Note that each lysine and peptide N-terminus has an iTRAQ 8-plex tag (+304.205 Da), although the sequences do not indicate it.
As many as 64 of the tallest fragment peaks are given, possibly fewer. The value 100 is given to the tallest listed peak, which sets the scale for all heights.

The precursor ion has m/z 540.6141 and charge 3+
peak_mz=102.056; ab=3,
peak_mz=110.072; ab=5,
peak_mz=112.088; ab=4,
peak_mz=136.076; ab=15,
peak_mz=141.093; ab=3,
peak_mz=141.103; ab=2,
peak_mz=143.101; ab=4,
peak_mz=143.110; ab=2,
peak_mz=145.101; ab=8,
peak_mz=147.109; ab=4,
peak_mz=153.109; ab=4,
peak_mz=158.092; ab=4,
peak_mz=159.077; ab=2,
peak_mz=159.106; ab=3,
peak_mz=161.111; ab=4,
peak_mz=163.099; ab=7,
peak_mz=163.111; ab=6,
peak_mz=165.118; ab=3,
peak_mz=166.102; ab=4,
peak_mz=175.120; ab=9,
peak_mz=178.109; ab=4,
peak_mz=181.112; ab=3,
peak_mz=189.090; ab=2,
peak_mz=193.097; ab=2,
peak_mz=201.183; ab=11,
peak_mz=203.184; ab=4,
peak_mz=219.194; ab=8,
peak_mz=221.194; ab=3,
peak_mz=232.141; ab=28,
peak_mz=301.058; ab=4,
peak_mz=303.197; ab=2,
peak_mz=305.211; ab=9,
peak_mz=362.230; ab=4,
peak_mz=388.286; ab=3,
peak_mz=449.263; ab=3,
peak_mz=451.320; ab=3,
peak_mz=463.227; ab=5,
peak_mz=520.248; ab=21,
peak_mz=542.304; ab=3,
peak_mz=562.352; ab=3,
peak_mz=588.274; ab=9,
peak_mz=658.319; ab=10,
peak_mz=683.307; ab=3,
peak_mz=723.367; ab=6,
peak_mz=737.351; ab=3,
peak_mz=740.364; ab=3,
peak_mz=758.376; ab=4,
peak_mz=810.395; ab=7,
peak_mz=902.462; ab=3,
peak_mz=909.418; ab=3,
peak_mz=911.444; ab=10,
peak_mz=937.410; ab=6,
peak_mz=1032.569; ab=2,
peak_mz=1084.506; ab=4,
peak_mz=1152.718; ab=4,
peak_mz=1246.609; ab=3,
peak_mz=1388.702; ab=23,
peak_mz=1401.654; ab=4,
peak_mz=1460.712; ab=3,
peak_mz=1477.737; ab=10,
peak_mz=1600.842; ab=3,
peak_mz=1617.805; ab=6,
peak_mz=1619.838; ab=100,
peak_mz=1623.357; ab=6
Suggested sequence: GSP[Oxidation]GSRGLP[Oxidation]GADGR
Reliability: 35%
Not ruled out: anything else [65%]
Measured neutral mass: 1618.820 Da
Identified fragments: {"112.088": "imm(R-NH3)", "158.092": "y1-NH3", "175.120": "y1", "232.141": "y2", "305.211": "tag ion", "362.230": "b1", "449.263": "b2", "588.274": "y6", "723.367": "b13²⁺", "740.364": "y8-H2O", "758.376": "y8", "902.462": "b7-NH3", "1032.569": "b8", "1388.702": "b12", "1619.838": "p"}

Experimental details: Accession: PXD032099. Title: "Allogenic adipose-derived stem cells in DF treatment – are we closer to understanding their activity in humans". Taxonomy: Homo sapiens. Cleavage enzyme: trypsin. Measured on Q Exactive. Fragment m/z values are singly charged equivalents where a charge could be assigned, and as recorded otherwise.